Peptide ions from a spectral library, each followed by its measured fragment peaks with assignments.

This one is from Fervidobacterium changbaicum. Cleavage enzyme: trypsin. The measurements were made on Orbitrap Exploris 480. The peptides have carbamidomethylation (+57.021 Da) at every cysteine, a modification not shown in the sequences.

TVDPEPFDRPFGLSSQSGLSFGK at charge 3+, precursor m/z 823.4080
120.080|609 Imm-F
128.107|358
129.102|857 y1-H2O
147.112|445 y1
173.128|10000 a2
185.092|846 internal DP-CO
199.107|1583 internal PE-CO
201.123|3242 b2
204.134|1188 y2
213.087|937 internal DP
226.559|1284
227.102|1848 internal PE
229.155|487
316.150|1875 b3
342.129|1052 internal DPE
351.202|1270 y3
438.234|1351 y4
512.307|1028
608.341|592 y6
642.998|397
695.372|892 y7
718.691|291
784.416|732 y15++
910.453|421 y9
915.463|290 y17++
915.966|643
930.480|268
954.984|458 y18-H2O++
955.481|662 y18-NH3++
963.987|7900 y18++
997.492|670 y10
1019.502|442 y19-H2O++
1028.511|686 y19++
1048.491|476
1068.027|327 y20-H2O++
1077.041|4734 y20++
1134.555|1357 y21++
1232.608|271
1411.725|446 y14
1490.724|302
Match probability: 99%

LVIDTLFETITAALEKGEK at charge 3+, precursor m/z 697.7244
120.080|1270 Imm-F
129.102|731 y1-H2O
136.076|384
185.165|10000 a2
187.144|598 internal TL-CO
201.123|398 internal ID-CO
213.160|4373 b2
215.140|376 internal TL
217.082|482 internal DT
226.541|4441
226.573|1948
229.118|1165 internal ID
233.166|423
277.118|561 internal FE
312.156|1886 internal IDT-H2O
330.167|2184 internal IDT
333.176|418 y3
443.255|490 y4-H2O
461.272|973 y4
477.235|479 internal DTLF
580.829|389 y11++
590.311|847 y5
703.395|983 y6
718.885|755 y13++
774.431|1124 y7
775.436|1129 y14++
802.406|450
825.944|377 y15++
826.458|585
845.481|1008 y8
883.478|579 y16++
883.965|771
925.530|448
931.501|460 b8
940.010|826 y17++
946.522|3726 y9
1059.609|1312 y10
1160.645|1984 y11
1289.690|1884 y12
1436.777|1759 y13
Match probability: 98%